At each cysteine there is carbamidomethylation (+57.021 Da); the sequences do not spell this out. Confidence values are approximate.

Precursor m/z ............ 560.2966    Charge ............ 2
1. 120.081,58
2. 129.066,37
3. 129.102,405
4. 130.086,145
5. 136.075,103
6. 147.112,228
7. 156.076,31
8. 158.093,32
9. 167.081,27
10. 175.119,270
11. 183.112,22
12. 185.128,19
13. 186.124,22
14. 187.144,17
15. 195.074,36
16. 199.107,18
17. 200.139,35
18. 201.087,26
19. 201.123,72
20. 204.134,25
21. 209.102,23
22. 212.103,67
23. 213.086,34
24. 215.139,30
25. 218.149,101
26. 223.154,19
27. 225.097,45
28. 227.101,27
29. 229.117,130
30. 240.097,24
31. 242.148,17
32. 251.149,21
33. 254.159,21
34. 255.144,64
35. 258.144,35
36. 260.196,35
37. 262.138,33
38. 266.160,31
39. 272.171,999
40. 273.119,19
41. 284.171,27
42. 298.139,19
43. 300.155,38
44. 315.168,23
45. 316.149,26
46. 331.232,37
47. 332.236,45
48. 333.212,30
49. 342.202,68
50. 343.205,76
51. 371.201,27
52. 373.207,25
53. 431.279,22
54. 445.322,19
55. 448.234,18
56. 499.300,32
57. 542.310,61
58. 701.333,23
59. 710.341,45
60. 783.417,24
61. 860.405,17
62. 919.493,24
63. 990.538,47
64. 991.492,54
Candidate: KTDDAEISIK
Certainty: probable
Mods: none
Monoisotopic mass: 1118.5819 Da
Bond coverage: 3 of 9
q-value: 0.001
Protein's organism: Mus musculus
Neutral mass: 1118.579 Da
Order not shown by the fragments: T2-S8
Identified fragments:
147.112  y1
260.196  y2
991.492  y9
860.405  b8
129.102  y1-H2O
130.086  y1-NH3

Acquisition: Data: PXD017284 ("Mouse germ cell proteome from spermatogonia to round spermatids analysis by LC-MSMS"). Origin (species): Mus musculus. Sample conditions: material: male germ cells; time: round spermatids; fraction: fraction 1. Proteolytic enzyme: trypsin. The instrument was Q Exactive HF, and the fragmentation method was HCD.